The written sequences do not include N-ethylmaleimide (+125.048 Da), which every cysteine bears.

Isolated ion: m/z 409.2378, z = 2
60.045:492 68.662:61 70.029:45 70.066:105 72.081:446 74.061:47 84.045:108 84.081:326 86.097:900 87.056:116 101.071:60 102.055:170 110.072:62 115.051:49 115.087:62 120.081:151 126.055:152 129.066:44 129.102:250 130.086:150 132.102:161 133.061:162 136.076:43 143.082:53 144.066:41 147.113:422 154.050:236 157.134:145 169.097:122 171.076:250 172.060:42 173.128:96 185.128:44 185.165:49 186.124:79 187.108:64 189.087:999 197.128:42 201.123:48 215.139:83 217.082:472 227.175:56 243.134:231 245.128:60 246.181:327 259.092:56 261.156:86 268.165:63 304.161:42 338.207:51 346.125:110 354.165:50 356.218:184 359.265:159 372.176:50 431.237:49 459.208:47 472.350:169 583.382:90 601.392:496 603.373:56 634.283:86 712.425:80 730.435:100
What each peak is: 60.045 a1 | 72.081 imm. V | 84.045 imm. E-H2O | 84.081 imm. K-NH3 | 86.097 imm. L/I | 102.055 imm. E | 129.102 y1-H2O | 130.086 y1-NH3 | 147.113 y1 | 189.087 a2 | 215.139 internal EL-CO | 217.082 b2 | 227.175 internal LL | 243.134 internal EL | 246.181 y2 | 259.092 internal EE | 338.207 internal ELL-H2O | 346.125 b3 | 354.165 internal EEL-H2O | 356.218 internal ELL | 359.265 y3 | 372.176 internal EEL | 459.208 b4 | 472.350 y4 | 583.382 y5-H2O | 601.392 y5 | 712.425 y6-H2O | 730.435 y6
Plausible peptides:
#1 SEELLVK (0.99)
PTMs: none
Molecular formula: C36H64N8O13
Monoisotopic mass: 816.4593 Da
Intensity explained: 70%
Bonds covered: 6 of 6
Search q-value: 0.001
Specificity: one end was not made by the enzyme

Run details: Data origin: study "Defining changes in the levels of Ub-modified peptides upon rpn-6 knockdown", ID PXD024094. Sample origin: Caenorhabditis elegans. Worms lysed in urea, trypsin digested, diGly (K-ε-GG) antibody enrichment of Ub-peptides, C18 StageTip cleanup, label-free LC-MS/MS on Q Exactive Plus. Recorded for this sample: material: whole worms; genotype: wild type; time: day 5 of adulthood; extract: diGly (K-ε-GG) peptide enrichment; treatment: vector RNAi (control). For digestion, trypsin was used. The spectra were recorded with HCD fragmentation.